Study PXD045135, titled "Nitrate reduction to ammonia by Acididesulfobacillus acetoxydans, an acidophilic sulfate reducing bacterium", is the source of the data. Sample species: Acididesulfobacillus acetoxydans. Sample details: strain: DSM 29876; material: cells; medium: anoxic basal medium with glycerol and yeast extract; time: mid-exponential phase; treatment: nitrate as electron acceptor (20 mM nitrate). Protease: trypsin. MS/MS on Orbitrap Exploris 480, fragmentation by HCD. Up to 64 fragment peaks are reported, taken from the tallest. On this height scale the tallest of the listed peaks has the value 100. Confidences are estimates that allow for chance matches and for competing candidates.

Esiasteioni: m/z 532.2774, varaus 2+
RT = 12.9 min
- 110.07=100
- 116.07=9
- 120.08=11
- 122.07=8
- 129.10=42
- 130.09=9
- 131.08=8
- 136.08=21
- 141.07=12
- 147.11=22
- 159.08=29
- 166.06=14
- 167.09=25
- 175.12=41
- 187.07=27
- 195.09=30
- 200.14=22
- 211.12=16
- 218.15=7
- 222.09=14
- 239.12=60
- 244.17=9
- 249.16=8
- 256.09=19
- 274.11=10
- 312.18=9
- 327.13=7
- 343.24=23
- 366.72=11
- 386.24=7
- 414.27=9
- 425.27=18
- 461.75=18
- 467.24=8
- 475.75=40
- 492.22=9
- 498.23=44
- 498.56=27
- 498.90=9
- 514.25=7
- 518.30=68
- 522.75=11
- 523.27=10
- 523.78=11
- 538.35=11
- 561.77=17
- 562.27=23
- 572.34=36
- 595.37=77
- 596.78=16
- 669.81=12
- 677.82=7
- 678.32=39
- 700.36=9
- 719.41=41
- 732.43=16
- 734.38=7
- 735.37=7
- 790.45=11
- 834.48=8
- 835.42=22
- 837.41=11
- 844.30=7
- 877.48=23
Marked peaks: 129.10: y1-H2O, 719.41: y7, 572.34: y6, 159.08: a2, 187.07: b2, 877.48: y9, 343.24: y3, 147.11: y1, 256.09: b3-H2O, 120.08: imm. F, 790.45: y8, 274.11: b3, 130.09: y1-NH3, 414.27: y4, 249.16: y5-H2O++, 327.13: b4-H2O
Top candidate: GESAFGTAPVK
Probability correct: 99%
Other candidates: none
Theoretical neutral mass: 1062.5346 Da
Matched intensity: 25%
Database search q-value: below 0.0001
From protein: Aldehyde oxidase and xanthine dehydrogenase, a/b hammerhead domain protein (DEACI_0286, A0A8S0WR06)
Position in protein: 149-159
Organism: Acididesulfobacillus acetoxydans
Measured neutral mass: 1062.540 Da
Order not fixed by the main ion series: G1-E2, G6-T7, P9-V10